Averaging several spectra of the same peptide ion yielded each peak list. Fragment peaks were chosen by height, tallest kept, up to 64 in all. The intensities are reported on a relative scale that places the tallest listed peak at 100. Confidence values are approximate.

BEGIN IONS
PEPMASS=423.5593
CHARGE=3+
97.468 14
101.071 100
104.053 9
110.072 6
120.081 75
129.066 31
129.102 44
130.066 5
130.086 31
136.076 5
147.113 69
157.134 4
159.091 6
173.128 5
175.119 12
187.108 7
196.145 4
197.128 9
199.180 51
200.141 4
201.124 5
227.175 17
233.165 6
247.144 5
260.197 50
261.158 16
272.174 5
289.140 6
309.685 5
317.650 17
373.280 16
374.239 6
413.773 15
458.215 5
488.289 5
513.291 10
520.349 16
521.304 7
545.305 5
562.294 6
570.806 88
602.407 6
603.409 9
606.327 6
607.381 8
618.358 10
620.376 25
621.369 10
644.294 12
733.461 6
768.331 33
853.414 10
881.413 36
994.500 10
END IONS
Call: GAN(deam)RDFSFIIK
Reliability: 0.99
Not ruled out: none found
Molecular formula: C58H89N15O17 | Explained intensity: 66% | Protein: Aspartate aminotransferase (aspC, P00509) | Order taken from the database: R4-F6
Ions assigned: 147.113 (y1); 260.197 (y2); 373.280 (y3); 520.349 (y4); 607.381 (y5); 513.291 (y8++); 570.806 (y9++); 606.327 (y10++); 129.066 (b2); 129.102 (y1-H2O); 130.086 (y1-NH3); 562.294 (y9-NH3++); 101.071 (a2); 199.180 (internal-II-CO); 227.175 (internal-II); 233.165 (internal-FI-CO); 261.158 (internal-FI); 374.239 (internal-FII); 120.081 (imm. F)

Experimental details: Sample from Escherichia coli. The technique used to fragment the peptides was HCD.